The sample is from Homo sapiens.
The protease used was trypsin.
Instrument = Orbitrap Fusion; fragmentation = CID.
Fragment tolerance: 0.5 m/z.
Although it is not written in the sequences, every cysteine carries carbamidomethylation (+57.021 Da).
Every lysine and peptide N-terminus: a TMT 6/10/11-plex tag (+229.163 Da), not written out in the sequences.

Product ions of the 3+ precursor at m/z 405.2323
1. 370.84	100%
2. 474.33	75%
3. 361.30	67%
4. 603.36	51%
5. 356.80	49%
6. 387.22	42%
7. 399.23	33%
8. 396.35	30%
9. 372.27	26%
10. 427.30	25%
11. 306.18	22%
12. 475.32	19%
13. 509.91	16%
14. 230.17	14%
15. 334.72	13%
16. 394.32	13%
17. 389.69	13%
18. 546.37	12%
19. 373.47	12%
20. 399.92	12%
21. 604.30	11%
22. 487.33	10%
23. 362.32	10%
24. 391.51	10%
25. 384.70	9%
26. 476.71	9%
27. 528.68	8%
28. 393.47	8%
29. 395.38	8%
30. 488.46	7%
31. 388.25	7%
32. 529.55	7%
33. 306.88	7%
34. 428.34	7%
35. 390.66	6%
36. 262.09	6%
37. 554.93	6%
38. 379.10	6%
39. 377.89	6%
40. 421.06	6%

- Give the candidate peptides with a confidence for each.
  GTSAGHLVSR (99%)

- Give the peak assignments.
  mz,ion
262.09,y2
306.18,y5 2+
334.72,y6 2+
361.30,y3
362.32,y3 iso1
399.23,prec-H2O 3+
427.30,b7 2+
474.33,y4
546.37,b4
603.36,b5
604.30,b5 iso1